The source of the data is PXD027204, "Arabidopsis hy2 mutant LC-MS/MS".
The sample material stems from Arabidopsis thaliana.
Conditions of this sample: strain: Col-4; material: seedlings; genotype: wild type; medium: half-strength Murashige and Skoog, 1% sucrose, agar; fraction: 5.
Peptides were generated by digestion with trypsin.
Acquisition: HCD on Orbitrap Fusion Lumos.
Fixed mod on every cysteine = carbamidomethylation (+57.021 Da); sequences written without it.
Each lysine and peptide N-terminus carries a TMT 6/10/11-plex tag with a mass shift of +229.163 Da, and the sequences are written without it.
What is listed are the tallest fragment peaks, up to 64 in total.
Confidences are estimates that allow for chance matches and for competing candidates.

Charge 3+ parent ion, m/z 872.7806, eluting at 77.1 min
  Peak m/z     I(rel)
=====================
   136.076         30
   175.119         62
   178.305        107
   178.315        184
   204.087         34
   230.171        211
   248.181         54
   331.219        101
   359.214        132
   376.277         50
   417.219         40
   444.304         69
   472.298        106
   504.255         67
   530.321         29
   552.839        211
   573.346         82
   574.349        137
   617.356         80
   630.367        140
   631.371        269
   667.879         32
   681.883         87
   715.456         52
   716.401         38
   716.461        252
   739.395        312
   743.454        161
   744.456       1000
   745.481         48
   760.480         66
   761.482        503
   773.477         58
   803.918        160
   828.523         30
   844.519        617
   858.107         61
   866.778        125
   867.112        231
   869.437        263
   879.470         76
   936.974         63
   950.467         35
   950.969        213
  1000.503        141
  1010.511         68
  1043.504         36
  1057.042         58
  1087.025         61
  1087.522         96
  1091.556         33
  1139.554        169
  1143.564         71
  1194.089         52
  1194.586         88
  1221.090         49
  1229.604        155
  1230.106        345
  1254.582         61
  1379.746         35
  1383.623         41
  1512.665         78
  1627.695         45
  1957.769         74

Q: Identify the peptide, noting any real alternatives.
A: TISTKDEEDEMYVLSAGNR (99%)

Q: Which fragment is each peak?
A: 175.119 (y_1) | 417.219 (y_4) | 504.255 (y_5) | 716.401 (y_7) | 879.470 (y_8) | 1010.511 (y_9) | 1139.554 (y_10) | 1254.582 (y_11) | 1383.623 (y_12) | 1512.665 (y_13) | 1627.695 (y_14) | 1043.504 (y_16^2+) | 1087.025 (y_17^2+) | 1143.564 (y_18^2+) | 331.219 (b_1) | 444.304 (b_2) | 552.839 (b_6^2+) | 617.356 (b_7^2+) | 681.883 (b_8^2+) | 739.395 (b_9^2+) | 803.918 (b_10^2+) | 869.437 (b_11^2+) | 950.969 (b_12^2+) | 1000.503 (b_13^2+) | 1057.042 (b_14^2+) | 1091.556 (b_15-H2O^2+) | 866.778 (precursor-H2O^3+) | 867.112 (precursor-NH3^3+) | 136.076 (Y immonium) | 230.171 (intact tag) | 1087.522 (y_17^2+ isotope)

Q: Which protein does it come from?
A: Tubulin-folding cofactor E (TFCE, Q8GRL7), residues 96 to 114 (shared; other genes: 1).